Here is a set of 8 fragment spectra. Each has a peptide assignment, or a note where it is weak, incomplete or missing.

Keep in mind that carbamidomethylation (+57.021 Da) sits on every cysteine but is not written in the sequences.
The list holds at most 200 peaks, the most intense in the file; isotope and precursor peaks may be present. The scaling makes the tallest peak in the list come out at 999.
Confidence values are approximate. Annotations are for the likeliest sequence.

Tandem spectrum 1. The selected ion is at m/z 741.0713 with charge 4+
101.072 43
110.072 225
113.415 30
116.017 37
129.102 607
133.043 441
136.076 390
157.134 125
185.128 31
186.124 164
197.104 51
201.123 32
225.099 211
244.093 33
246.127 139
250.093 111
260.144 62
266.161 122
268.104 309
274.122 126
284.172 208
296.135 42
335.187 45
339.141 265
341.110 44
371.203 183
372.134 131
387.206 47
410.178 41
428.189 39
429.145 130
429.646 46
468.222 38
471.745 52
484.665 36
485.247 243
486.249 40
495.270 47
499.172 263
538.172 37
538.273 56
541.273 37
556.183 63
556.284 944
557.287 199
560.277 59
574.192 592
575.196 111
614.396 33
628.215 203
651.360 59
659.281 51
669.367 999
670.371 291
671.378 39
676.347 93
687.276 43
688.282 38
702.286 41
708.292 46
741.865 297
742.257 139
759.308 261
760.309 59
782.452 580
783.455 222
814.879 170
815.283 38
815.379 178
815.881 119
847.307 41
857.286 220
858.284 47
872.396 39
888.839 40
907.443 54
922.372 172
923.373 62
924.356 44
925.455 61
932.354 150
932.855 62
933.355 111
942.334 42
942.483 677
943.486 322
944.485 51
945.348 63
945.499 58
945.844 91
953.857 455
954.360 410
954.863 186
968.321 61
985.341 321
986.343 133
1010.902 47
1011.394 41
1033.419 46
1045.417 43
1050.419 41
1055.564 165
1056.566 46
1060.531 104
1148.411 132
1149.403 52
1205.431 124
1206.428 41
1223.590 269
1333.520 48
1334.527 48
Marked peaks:
101.07 → immonium Q
110.07 → immonium H
129.10 → y_1-H2O
133.04 → immonium C(cam)
136.08 → immonium Y
157.13 → LA-CO internal
185.13 → LA internal
186.12 → GK internal
197.10 → SH-CO internal
225.10 → SH internal
244.09 → EN internal
246.13 → IC-CO internal
266.16 → y_2-H2O
268.10 → b_2
274.12 → IC internal
284.17 → y_2
335.19 → y_6 2+
339.14 → b_3
371.20 → y_3
372.13 → PGGC internal
387.21 → ICL internal
410.18 → ANSH internal
429.15 → b_7 2+
429.65 → b_7 2+ iso1
468.22 → y_4-NH3
471.75 → y_8 2+
484.67 → b_8-NH3 2+
485.25 → y_4
486.25 → y_4 iso1
499.17 → b_4
538.27 → y_5-H2O
556.28 → y_5
557.29 → y_5 iso1
574.19 → PGGCSD internal
575.20 → PGGCSD internal iso1
628.22 → b_5
651.36 → y_6-H2O
669.37 → y_6
670.37 → y_6 iso1
671.38 → y_6 iso2
782.45 → y_7
783.46 → y_7 iso1
814.88 → y_15 2+
815.38 → y_15 2+ iso1
815.88 → y_15 2+ iso2
857.29 → b_7
858.28 → b_7 iso1
907.44 → y_17 2+
925.46 → y_8-NH3
942.48 → y_8
943.49 → y_8 iso1
944.49 → y_8 iso2
945.35 → b_17-NH3 2+
945.84 → b_17-NH3 2+ iso1
953.86 → b_17 2+
954.36 → b_17 2+ iso1
954.86 → b_17 2+ iso2
968.32 → b_8-NH3
985.34 → b_8
986.34 → b_8 iso1
1055.56 → y_9
1056.57 → y_9 iso1
1148.41 → b_9
1205.43 → b_10
1206.43 → b_10 iso1
1333.52 → b_11
1334.53 → b_11 iso1
ID: [Carbamyl]-SHACENDQYGKPGGCSDICLLANSHK
How sure: 85%
Backbone bonds with an ion: 17 of 25
Stretches of unproven order: S1-H2, N6-D7, P12-D17, H25-K26

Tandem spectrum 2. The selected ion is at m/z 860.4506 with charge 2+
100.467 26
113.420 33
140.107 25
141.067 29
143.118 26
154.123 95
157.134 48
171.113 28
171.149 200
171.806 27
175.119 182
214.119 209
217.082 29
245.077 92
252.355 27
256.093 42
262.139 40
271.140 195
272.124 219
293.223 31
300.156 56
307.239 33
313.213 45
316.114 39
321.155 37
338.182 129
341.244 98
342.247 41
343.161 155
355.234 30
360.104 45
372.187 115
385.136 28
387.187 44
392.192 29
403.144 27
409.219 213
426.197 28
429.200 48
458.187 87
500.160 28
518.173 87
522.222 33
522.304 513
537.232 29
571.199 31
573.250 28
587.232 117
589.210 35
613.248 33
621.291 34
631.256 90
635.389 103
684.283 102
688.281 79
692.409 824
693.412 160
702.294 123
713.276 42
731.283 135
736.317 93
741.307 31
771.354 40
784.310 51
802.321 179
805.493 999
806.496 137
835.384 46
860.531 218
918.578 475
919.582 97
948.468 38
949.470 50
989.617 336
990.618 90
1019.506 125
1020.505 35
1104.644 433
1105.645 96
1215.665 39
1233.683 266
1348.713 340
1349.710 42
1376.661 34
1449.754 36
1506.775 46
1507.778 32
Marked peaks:
143.12 → LG-CO internal
171.11 → LG internal
175.12 → y_1
214.12 → b_2
217.08 → TD internal
245.08 → DE internal
271.14 → b_3
300.16 → DAI internal
316.11 → EDA internal
321.16 → y_2-NH3
338.18 → y_2
355.23 → AIIG internal
360.10 → DED internal
372.19 → b_4
387.19 → LGTD internal
392.19 → y_3-NH3
403.14 → GTDE internal
409.22 → y_3
429.20 → EDAI internal
522.30 → y_4
635.39 → y_5
692.41 → y_6
693.41 → y_6 iso1
713.28 → b_7-H2O
731.28 → b_7
784.31 → b_8-H2O
802.32 → b_8
805.49 → y_7
806.50 → y_7 iso1
918.58 → y_8
919.58 → y_8 iso1
989.62 → y_9
990.62 → y_9 iso1
1104.64 → y_10
1105.65 → y_10 iso1
1215.67 → y_11-H2O
1233.68 → y_11
1348.71 → y_12
1349.71 → y_12 iso1
1449.75 → y_13
1506.78 → y_14
1507.78 → y_14 iso1
ID: [Carbamyl]-GLGTDEDAIIGILAYR
How sure: 90%
Backbone bonds with an ion: 14 of 15
Stretches of unproven order: G1-L2

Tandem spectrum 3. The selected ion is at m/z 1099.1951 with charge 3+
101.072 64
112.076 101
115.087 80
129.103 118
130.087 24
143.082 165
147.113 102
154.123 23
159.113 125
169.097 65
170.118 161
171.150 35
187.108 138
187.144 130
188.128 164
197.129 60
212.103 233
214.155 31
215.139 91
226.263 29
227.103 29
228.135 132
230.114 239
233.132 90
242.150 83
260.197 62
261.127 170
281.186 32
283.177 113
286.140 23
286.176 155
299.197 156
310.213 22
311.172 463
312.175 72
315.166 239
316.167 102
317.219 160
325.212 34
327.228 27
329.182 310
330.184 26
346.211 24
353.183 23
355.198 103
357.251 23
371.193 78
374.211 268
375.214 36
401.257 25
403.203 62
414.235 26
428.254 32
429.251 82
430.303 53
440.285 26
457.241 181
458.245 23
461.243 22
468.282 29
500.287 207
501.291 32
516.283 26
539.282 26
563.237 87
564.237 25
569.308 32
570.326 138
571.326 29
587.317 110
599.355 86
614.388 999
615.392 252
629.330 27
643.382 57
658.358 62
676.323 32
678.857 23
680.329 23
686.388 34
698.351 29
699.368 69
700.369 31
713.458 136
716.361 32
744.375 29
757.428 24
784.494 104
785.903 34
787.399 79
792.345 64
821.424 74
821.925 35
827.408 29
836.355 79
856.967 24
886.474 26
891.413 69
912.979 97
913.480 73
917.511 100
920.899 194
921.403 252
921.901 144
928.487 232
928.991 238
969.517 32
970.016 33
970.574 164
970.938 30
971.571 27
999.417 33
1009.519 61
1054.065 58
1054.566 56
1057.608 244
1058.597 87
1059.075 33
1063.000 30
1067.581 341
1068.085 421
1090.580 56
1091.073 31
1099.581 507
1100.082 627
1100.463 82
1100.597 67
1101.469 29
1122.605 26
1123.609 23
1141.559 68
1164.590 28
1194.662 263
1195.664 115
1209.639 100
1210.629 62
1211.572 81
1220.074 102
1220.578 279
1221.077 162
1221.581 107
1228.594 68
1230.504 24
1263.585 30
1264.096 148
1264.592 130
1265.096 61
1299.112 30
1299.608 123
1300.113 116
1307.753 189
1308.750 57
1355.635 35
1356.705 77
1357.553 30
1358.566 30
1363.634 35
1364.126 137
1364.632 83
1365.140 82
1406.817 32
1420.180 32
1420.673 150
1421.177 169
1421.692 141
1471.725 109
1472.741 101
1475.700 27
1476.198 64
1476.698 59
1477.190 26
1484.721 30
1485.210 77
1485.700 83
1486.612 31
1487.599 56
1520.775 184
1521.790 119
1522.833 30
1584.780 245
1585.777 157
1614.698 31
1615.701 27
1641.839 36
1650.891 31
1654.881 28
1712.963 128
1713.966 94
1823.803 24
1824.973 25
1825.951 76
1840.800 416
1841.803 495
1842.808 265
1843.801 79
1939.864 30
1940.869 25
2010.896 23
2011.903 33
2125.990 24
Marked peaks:
101.07 → immonium Q
115.09 → a_1
143.08 → b_1
212.10 → b_2-H2O
230.11 → b_2
311.17 → b_3-H2O
312.18 → b_3-H2O iso1
315.17 → SVQ internal
316.17 → PAF internal
329.18 → b_3
330.18 → b_3 iso1
353.18 → QLE-H2O internal
355.20 → PEK internal
371.19 → QLE internal
403.20 → y_4
428.25 → SVQL internal
429.25 → PAFL internal
457.24 → b_4
458.25 → b_4 iso1
500.29 → PAFLA internal
501.29 → PAFLA internal iso1
563.24 → y_5
564.24 → y_5 iso1
570.33 → b_5
571.33 → b_5 iso1
599.36 → PAFLAV internal
676.32 → y_6
699.37 → b_6
700.37 → b_6 iso1
836.36 → y_7
920.90 → y_15 2+
921.40 → y_15 2+ iso1
921.90 → y_15 2+ iso2
999.42 → y_8
1211.57 → y_21-NH3 2+
1220.07 → y_21 2+
1220.58 → y_21 2+ iso1
1221.08 → y_21 2+ iso2
1221.58 → y_21 2+ iso3
1263.59 → y_22 2+
1299.11 → y_23 2+
1357.55 → y_11
1358.57 → y_11 iso1
1363.63 → y_24 2+
1420.18 → y_25 2+
1475.70 → b_26 2+
1476.20 → b_26 2+ iso1
1476.70 → b_26 2+ iso2
1477.19 → b_26 2+ iso3
1486.61 → y_12
1614.70 → y_13
1615.70 → y_13 iso1
1840.80 → y_15
1841.80 → y_15 iso1
1842.81 → y_15 iso2
1843.80 → y_15 iso3
1939.86 → y_16
1940.87 → y_16 iso1
2010.90 → y_17
2011.90 → y_17 iso1
ID: [Carbamyl]-VSVQLEASPAFLAVPEKEQETYCICGNGR
How sure: 90%
Backbone bonds with an ion: 20 of 28
Stretches of unproven order: P9-L12, P15-E16, Q19-T21, N27-R29

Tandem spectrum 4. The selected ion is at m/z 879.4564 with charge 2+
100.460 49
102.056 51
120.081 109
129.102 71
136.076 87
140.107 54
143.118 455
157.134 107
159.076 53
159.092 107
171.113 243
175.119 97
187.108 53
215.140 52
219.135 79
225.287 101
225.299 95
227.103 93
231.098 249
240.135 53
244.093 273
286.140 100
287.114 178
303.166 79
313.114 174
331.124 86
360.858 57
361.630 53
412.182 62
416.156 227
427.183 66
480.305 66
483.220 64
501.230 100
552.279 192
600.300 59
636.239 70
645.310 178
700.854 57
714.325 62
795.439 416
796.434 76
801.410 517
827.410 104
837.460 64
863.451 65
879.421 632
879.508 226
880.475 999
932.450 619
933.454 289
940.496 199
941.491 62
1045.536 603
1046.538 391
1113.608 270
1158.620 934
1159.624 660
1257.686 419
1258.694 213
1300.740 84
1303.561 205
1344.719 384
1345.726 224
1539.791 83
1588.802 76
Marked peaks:
102.06 → immonium E
143.12 → a_2
171.11 → b_2
187.11 → SV internal
219.14 → y_2
227.10 → PE internal
244.09 → DQ internal
286.14 → b_3
313.11 → DQS-H2O internal
331.12 → DQS internal
427.18 → PEAE internal
483.22 → b_5-H2O
501.23 → b_5
600.30 → b_6
645.31 → y_6
801.41 → y_7
932.45 → y_8
933.45 → y_8 iso1
1045.54 → y_9
1046.54 → y_9 iso1
1113.61 → b_10
1158.62 → y_10
1159.62 → y_10 iso1
1257.69 → y_11
1258.69 → y_11 iso1
1344.72 → y_12
1345.73 → y_12 iso1
1539.79 → b_14
ID: AVDQSVLLMRPEAELS
How sure: 99%
Backbone bonds with an ion: 10 of 15
Peptide ends: one end was not made by the enzyme
Stretches of unproven order: A1-V2, P11-E14, L15-S16

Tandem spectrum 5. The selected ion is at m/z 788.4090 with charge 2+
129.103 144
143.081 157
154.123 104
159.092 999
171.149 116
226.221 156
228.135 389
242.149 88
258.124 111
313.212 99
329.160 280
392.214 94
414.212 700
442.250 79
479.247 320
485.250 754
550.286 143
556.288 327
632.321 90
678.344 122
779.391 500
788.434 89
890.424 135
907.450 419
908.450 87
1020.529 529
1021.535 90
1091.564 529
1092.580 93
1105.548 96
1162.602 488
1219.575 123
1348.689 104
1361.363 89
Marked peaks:
129.10 → y_1-H2O
143.08 → AA internal
159.09 → immonium W
228.14 → b_2
242.15 → LQ internal
258.12 → WA internal
329.16 → WAA internal
392.21 → y_4
414.21 → b_3
479.25 → y_5
485.25 → b_4
550.29 → y_6
556.29 → b_5
678.34 → y_7
779.39 → y_8
890.42 → y_9-NH3
907.45 → y_9
908.45 → y_9 iso1
1020.53 → y_10
1021.54 → y_10 iso1
1091.56 → y_11
1162.60 → y_12
1348.69 → y_13
ID: [Carbamyl]-AIWAALQTQASSSAK
How sure: 85%
Backbone bonds with an ion: 10 of 14
Stretches of unproven order: A1-I2, S12-K15

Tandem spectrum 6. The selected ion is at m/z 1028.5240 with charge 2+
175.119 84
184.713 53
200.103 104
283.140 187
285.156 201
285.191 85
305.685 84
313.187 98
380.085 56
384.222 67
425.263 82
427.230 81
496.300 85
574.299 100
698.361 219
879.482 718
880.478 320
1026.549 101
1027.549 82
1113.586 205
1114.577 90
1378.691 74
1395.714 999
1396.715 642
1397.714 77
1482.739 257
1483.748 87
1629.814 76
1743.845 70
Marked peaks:
175.12 → y_1
200.10 → b_2
283.14 → PGQ internal
285.16 → GLN internal
285.19 → a_3
313.19 → b_3
425.26 → y_3
427.23 → b_4
496.30 → y_4
574.30 → b_5
698.36 → y_13 2+
879.48 → y_8
880.48 → y_8 iso1
1026.55 → y_9
1027.55 → y_9 iso1
1113.59 → y_10
1378.69 → y_13-NH3
1395.71 → y_13
1396.72 → y_13 iso1
1397.71 → y_13 iso2
1482.74 → y_14
1483.75 → y_14 iso1
1629.81 → y_15
1743.85 → y_16
ID: [Carbamyl]-VGLNFSPGQSFPASQAHLR
How sure: 85%
Backbone bonds with an ion: 11 of 18
Stretches of unproven order: V1-G2, P7-Q9, P12-Q15, H17-L18

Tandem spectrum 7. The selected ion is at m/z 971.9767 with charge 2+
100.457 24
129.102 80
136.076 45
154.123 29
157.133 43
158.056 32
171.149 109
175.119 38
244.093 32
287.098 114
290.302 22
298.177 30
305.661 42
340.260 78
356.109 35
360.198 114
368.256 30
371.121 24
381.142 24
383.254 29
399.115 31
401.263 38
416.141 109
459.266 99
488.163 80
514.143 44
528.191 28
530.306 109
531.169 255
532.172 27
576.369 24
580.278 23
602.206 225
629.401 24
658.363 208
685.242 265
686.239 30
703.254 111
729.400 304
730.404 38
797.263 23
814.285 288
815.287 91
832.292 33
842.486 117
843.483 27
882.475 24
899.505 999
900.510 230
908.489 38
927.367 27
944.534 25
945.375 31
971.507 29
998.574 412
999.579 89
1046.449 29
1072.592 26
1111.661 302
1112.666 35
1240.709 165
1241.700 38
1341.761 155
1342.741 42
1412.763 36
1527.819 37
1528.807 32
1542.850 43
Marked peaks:
158.06 → b_1
175.12 → y_1
287.10 → b_2
360.20 → y_3
399.12 → b_3-NH3
416.14 → b_3
459.27 → y_4
514.14 → b_4-NH3
530.31 → y_5
531.17 → b_4
532.17 → b_4 iso1
602.21 → b_5
658.36 → y_6
685.24 → b_6-H2O
703.25 → b_6
729.40 → y_7
730.40 → y_7 iso1
814.29 → b_7-H2O
815.29 → b_7-H2O iso1
832.29 → b_7
842.49 → y_8
843.48 → y_8 iso1
882.48 → y_9-NH3
899.51 → y_9
900.51 → y_9 iso1
927.37 → b_8-H2O
945.38 → b_8
998.57 → y_10
999.58 → y_10 iso1
1111.66 → y_11
1112.67 → y_11 iso1
1240.71 → y_12
1341.76 → y_13
1527.82 → y_15
ID: [Carbamyl]-NEEDATELVGLAQAVNAR
How sure: 90%
Backbone bonds with an ion: 16 of 17
Stretches of unproven order: N16-A17

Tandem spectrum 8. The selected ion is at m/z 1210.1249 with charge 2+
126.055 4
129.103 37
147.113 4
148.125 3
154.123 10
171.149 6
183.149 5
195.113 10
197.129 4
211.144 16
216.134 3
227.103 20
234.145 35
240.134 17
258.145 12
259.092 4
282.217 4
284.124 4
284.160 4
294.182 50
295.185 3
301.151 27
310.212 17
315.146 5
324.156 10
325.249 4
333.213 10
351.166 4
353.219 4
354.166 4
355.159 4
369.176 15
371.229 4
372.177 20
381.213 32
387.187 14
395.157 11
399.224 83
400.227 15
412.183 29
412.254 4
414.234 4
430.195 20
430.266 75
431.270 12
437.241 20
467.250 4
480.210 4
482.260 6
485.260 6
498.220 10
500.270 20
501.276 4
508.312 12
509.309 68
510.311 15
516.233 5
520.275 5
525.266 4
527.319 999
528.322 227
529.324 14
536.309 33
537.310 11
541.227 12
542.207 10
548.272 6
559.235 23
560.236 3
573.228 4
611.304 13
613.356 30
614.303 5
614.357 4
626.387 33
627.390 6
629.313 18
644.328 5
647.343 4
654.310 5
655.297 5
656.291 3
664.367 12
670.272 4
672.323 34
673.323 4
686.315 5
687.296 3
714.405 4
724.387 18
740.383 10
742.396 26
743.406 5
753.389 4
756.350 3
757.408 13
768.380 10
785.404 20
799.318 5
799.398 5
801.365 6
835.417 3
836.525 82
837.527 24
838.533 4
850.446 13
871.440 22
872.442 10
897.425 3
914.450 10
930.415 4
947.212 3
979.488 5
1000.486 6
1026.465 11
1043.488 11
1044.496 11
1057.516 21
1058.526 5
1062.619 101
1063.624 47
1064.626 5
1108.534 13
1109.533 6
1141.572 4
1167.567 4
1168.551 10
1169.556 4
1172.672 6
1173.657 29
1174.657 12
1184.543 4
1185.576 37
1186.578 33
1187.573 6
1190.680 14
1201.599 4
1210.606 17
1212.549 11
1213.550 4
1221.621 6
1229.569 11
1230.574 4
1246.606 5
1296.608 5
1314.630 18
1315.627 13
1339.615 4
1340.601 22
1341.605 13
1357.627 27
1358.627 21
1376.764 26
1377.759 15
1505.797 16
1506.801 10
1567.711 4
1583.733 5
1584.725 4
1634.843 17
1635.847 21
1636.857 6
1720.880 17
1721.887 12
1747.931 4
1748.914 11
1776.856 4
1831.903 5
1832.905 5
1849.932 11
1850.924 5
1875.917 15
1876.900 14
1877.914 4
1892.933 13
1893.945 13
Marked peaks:
129.10 → y_1-H2O
147.11 → y_1
183.15 → PL-CO internal
195.11 → PP internal
197.13 → VP internal
211.14 → PL internal
216.13 → y_2-H2O
227.10 → PE internal
234.15 → y_2
240.13 → KE-H2O internal
258.15 → KE internal
259.09 → EE internal
284.12 → b_2-NH3
284.16 → PVS internal
294.18 → VPP internal
295.19 → VPP internal iso1
301.15 → b_2
310.21 → PLV internal
315.15 → WQ internal
324.16 → PEP internal
333.21 → y_3
354.17 → EEL-H2O internal
355.16 → QPE internal
369.18 → KEE-H2O internal
372.18 → EEL internal
381.21 → PPVS internal
387.19 → KEE internal
412.18 → b_3-H2O
412.25 → y_4-H2O
430.20 → b_3
430.27 → y_4
431.27 → y_4 iso1
437.24 → PEPL internal
485.26 → EELI internal
500.27 → KEEL internal
501.28 → KEEL internal iso1
509.31 → y_5-H2O
510.31 → y_5-H2O iso1
527.32 → y_5
528.32 → y_5 iso1
529.32 → y_5 iso2
536.31 → PEPLV internal
537.31 → PEPLV internal iso1
541.23 → b_4-H2O
542.21 → b_4-NH3
559.24 → b_4
560.24 → b_4 iso1
573.23 → EEWQ internal
626.39 → y_6
627.39 → y_6 iso1
644.33 → a_5
654.31 → b_5-H2O
655.30 → b_5-NH3
672.32 → b_5
673.32 → b_5 iso1
757.41 → a_6
768.38 → b_6-NH3
785.40 → b_6
836.53 → y_8
837.53 → y_8 iso1
838.53 → y_8 iso2
897.43 → b_14 2+
914.45 → b_7
1026.47 → b_8-NH3
1043.49 → b_8
1044.50 → b_8 iso1
1062.62 → y_10
1063.62 → y_10 iso1
1064.63 → y_10 iso2
1172.67 → y_11-H2O
1173.66 → y_11-NH3
1174.66 → y_11-NH3 iso1
1190.68 → y_11
1201.60 → prec-NH3 2+
1212.55 → b_9-NH3
1213.55 → b_9-NH3 iso1
1229.57 → b_9
1230.57 → b_9 iso1
1339.62 → b_10-H2O
1340.60 → b_10-NH3
1341.61 → b_10-NH3 iso1
1357.63 → b_10
1358.63 → b_10 iso1
1376.76 → y_12
1377.76 → y_12 iso1
1505.80 → y_13
1506.80 → y_13 iso1
1583.73 → b_12
1584.73 → b_12 iso1
1634.84 → y_14
1635.85 → y_14 iso1
1636.86 → y_14 iso2
1747.93 → y_15
1875.92 → b_15-NH3
1892.93 → b_15
1893.95 → b_15 iso1
ID: [Carbamyl]-EKEELIEEWQPEPLVPPVSK
How sure: 55%

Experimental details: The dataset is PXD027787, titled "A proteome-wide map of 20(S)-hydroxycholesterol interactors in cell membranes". Origin (species): Mus musculus. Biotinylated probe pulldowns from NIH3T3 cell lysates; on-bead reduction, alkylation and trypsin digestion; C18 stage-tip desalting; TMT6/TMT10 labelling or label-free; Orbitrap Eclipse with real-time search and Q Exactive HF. Conditions of this sample: strain: NIH3T3; material: cell lysate; extract: biotinylated 20(S)-hydroxycholesterol probe pulldown. Proteins were cut into peptides with trypsin. Fragmentation used: HCD.